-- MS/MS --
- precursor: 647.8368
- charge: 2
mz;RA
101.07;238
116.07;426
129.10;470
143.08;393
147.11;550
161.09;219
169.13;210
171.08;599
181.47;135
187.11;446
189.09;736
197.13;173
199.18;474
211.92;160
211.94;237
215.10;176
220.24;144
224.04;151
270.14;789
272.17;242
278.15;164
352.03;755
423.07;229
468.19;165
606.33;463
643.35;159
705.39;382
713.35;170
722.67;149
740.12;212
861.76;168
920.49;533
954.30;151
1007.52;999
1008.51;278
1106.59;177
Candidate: STVSSQVNTLMK (very strong)
Modifications: none; Chemical formula: C53H95N15O20S; Theoretical neutral mass: 1293.6599 Da; Precursor error: -0.6 ppm; Matched intensity: 56%; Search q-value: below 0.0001; Source protein: Xylose repressor (xylR, P94490); Protein positions: 41-52; Residues the ladder does not order: S1-T2, S5-Q6, N8-L10
Peak annotations:
- 147.11: y1
- 278.15: y2
- 606.33: y5
- 705.39: y6
- 920.49: y8
- 1007.52: y9
- 1106.59: y10
- 189.09: b2
- 129.10: y1-H2O
- 171.08: b2-H2O
- 270.14: b3-H2O
- 161.09: a2
- 187.11: internal VS
- 101.07: imm(Q)

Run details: The biological material was derived from Bacillus subtilis subsp. subtilis str. 168. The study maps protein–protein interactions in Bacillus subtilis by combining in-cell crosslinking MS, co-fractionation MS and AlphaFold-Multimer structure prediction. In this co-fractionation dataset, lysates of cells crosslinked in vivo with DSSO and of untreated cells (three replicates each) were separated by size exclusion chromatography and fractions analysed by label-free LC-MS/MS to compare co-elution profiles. Conditions of this sample: strain: 168. Proteins were cut into peptides with trypsin. Instrument | Q Exactive.